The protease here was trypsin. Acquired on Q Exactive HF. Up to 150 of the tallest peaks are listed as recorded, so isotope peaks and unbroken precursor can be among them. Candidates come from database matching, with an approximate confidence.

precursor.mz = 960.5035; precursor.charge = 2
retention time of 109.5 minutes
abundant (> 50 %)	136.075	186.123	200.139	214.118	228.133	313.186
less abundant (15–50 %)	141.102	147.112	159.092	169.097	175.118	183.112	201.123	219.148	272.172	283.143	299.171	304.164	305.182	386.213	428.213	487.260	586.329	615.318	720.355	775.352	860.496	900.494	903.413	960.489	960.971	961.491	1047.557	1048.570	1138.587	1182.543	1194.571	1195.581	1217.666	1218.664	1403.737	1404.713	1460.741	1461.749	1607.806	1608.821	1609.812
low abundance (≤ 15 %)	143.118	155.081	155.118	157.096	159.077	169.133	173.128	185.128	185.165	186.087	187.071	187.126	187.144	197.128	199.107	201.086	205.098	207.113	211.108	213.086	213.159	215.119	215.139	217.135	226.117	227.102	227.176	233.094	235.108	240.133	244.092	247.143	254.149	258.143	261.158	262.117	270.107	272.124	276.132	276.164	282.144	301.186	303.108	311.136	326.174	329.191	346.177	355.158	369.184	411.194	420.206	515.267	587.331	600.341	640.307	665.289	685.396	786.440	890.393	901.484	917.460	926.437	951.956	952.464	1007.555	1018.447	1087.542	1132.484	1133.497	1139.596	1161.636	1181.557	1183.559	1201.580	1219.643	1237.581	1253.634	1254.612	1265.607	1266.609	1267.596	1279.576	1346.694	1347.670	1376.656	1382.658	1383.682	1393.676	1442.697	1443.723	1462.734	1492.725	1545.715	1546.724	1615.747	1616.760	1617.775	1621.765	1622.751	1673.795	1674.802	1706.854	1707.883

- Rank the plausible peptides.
  NVVFGGEGLFNTVVTGPGR
Reliability: 0.99

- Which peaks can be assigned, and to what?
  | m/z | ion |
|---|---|
| 175.12 | y1 |
| 186.12 | a2 |
| 187.13 | a2 iso1 |
| 214.12 | b2 |
| 240.13 | int(VTG-H2O) |
| 244.09 | int(GGE) |
| 258.14 | int(VTG) |
| 262.12 | int(FGG) |
| 304.16 | int(VFG) |
| 313.19 | b3 |
| 329.19 | y3 |
| 369.18 | y4-NH3 |
| 386.21 | y4 |
| 487.26 | y5 |
| 515.27 | y10-H2O++ |
| 586.33 | y6 |
| 587.33 | y6 iso1 |
| 685.40 | y7 |
| 786.44 | y8 |
| 900.49 | y9 |
| 1047.56 | y10 |
| 1217.67 | y12 |
| 1218.66 | y12 iso1 |
| 1346.69 | y13 |
| 1403.74 | y14 |
| 1443.72 | y15-NH3 |
| 1460.74 | y15 |
| 1461.75 | y15 iso1 |
| 1607.81 | y16 |
| 1608.82 | y16 iso1 |
| 1609.81 | y16 iso2 |
| 1706.85 | y17 |

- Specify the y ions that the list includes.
  y1, y3, y4, y5, y6, y7, y8, y9, y10, y12, y13, y14, y15, y16 and y17.